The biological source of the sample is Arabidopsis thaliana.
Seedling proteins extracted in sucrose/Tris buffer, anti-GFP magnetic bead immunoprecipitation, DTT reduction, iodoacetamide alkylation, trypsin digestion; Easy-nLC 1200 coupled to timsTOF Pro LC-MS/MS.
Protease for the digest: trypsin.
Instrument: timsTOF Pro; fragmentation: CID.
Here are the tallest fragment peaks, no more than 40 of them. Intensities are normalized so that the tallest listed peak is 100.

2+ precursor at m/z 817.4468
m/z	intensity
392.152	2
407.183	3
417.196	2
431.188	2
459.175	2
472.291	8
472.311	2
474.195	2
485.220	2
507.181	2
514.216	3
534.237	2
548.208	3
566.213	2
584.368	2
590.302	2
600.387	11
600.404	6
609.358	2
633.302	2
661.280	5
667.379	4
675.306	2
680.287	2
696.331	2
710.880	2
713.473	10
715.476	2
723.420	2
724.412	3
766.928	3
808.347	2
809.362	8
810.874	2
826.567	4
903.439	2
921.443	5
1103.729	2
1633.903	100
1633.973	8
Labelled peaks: 472.291 = y4; 600.387 = y5; 713.473 = y6; 826.567 = y7; 609.358 = y10^2; 723.420 = y12^2; 766.928 = y13^2; 417.196 = b4; 808.347 = b7; 921.443 = b8; 514.216 = b5-H2O; 661.280 = b6-H2O; 1633.903 = p; 392.152 = internal DFE; 507.181 = internal DDFE
Top candidate: TSIDDFEIIKPISR
Confidence in the match: fairly high, 90%
Molecular formula: C73H120N18O24
Calculated mass: 1632.8723 Da
Error: +4.1 ppm
Observed mass: 1632.879 Da